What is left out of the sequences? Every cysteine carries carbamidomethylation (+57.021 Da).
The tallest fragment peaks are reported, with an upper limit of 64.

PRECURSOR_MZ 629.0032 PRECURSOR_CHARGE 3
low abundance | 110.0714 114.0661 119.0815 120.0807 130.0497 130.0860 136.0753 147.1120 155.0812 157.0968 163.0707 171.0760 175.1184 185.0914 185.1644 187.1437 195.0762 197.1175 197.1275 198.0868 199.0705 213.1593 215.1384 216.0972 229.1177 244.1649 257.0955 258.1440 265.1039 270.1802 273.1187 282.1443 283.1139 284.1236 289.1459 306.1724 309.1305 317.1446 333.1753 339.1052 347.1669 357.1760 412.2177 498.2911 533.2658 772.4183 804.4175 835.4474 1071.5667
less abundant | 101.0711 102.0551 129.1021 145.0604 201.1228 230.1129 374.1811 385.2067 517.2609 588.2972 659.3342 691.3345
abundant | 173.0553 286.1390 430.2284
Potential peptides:
* [Carbamyl]-EIVLTQSPTTIAASPGEK - 90%
Elemental formula: C81H137N21O30
Monoisotopic mass: 1883.9840 Da
Protein match: Ig-like domain-containing protein (A0ABK0LTR0)
Protein positions: 1-18
Taxon: Rattus norvegicus
Neutral mass: 1883.988 Da
Residues whose order the peaks leave open: T5-S7, P8-T10, G16-E17
Fragment matches:
  101.0711 Imm-Q
  102.0551 Imm-E
  129.1021 y1-H2O
  130.0860 y1-NH3
  145.0604 a1
  147.1120 y1
  155.0812 internal PG
  157.0968 internal SP-CO
  173.0553 b1
  185.0914 internal SP
  185.1644 internal IV-CO
  187.1437 internal LT-CO
  197.1275 internal LT-H2O
  198.0868 internal QS-H2O
  213.1593 internal IV
  215.1384 internal LT
  216.0972 internal QS
  230.1129 internal TQ
  258.1440 a2
  284.1236 internal PGE
  286.1390 b2
  317.1446 internal TQS
  333.1753 y3
  385.2067 b3
  412.2177 y4-H2O
  430.2284 y4
  498.2911 b4
  517.2609 y5
  588.2972 y6
  659.3342 y7
  772.4183 y8
  1071.5667 y11

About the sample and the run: The material is from Rattus norvegicus. Recorded for this sample: method: nanoLC-MS/MS, data-dependent acquisition, label-free. The peptides come from proteins digested with trypsin.